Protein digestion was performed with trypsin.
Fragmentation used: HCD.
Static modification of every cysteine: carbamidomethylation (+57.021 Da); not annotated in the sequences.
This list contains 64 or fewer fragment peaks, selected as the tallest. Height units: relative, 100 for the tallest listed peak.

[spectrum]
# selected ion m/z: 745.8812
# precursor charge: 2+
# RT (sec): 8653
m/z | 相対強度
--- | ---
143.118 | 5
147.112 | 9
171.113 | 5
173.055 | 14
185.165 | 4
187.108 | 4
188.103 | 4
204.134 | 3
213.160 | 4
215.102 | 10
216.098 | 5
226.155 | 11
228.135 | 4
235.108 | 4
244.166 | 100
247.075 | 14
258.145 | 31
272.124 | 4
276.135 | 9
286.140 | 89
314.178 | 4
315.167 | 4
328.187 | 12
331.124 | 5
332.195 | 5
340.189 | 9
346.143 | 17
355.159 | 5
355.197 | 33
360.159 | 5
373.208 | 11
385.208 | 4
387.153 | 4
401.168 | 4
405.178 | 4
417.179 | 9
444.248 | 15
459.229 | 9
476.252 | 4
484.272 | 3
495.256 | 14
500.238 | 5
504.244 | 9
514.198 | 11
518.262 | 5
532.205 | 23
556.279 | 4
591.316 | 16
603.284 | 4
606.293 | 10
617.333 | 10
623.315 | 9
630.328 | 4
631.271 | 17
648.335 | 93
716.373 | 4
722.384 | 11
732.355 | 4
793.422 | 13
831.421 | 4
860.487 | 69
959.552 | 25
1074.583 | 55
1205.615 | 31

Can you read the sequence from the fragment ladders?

Precursor m/z = 745.8812, charge = 2+, neutral mass = 1489.748 Da.

y-ion ladder, read starting at the C-terminus, from H2O plus a proton (19.018):
y1 147.112: +128.094 = K
y2 244.166: +97.054 = P
y3 373.208: +129.042 = E
y4 444.248: +71.040 = A
y5 591.316: +147.068 = F
y6 648.335: +57.019 = G
y8 860.487: +212.152 = possibly L/I + V
y9 959.552: +99.065 = V
y10 1074.583: +115.031 = D
y11 1205.615: +131.032 = M
From the final y ion to the whole peptide (MH+): 285.14 = possibly E + R, or V + W

Reading from the N-terminal end, the b series starts at a proton (1.007):
b2 173.055: +172.048 = possibly D + G
b3 286.140: +113.085 = L/I
b4 417.179: +131.039 = M
b5 532.205: +115.026 = D
b6 631.271: +99.066 = V

That gives (172.048 Da)LMDV(212.152 Da)GFAEPK; these steps do not settle the rest. Any L could be I.

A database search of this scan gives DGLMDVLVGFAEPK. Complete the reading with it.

Gap 172.048 -> DG (172.048)
Gap 212.152 -> LV (212.152)
The whole peptide comes to 1489.749 Da, against 1489.748 measured.

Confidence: 99%
Peak labels: y1 147.112 | y2 244.166 | y3 373.208 | y4 444.248 | y5 591.316 | y6 648.335 | y8 860.487 | y9 959.552 | y10 1074.583 | y11 1205.615 | b2 173.055 | b3 286.140 | b4 417.179 | b5 532.205 | b6 631.271 | y2-H2O 226.155 | y3-H2O 355.197 | y6-H2O 630.328 | b5-H2O 514.198 | a3 258.145 | a6 603.284 | internal GL-CO 143.118 | internal GL 171.113 | internal VL-CO 185.165 | internal DV-CO 187.108 | internal VL 213.160 | internal DV 215.102 | internal MD 247.075 | internal GFA 276.135 | internal DVL 328.187 | internal MDV 346.143 | internal LMD 360.159 | internal GFAE 405.178 | internal LMDV 459.229
Probable co-eluting peptide: NTDFFGLVDGLNFAVQYQGK, 3+, precursor 745.04. Ions: y2 204.134 | b2 216.098 | b3 331.124 | y3 332.195 | y4 495.256 | y5 623.315 | y6 722.384 | y7 793.422